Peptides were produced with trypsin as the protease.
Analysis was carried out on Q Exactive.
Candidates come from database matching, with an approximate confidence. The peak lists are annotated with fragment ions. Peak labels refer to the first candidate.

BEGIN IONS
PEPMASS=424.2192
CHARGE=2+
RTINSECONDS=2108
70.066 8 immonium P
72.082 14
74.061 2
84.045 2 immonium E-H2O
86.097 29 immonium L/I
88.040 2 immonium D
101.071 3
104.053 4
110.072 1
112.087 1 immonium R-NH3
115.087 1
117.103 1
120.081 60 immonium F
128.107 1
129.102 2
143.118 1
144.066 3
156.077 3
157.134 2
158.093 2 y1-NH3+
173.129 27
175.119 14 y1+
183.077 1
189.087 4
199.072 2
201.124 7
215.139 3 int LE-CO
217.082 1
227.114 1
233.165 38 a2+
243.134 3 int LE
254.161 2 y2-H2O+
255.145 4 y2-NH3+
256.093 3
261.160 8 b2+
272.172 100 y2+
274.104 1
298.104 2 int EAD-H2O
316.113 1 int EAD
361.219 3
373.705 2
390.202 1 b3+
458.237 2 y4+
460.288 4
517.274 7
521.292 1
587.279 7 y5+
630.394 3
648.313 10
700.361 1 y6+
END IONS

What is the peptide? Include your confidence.
FLEADPR [99%]

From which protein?
Cystathionine gamma-lyase (cth, A0A8C4GTD9), residues 297 to 303.

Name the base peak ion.
Assignment for m/z 272.172: y2+, i.e. the last 2 residues (PR), charge 1+.

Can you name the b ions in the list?
b2 and b3.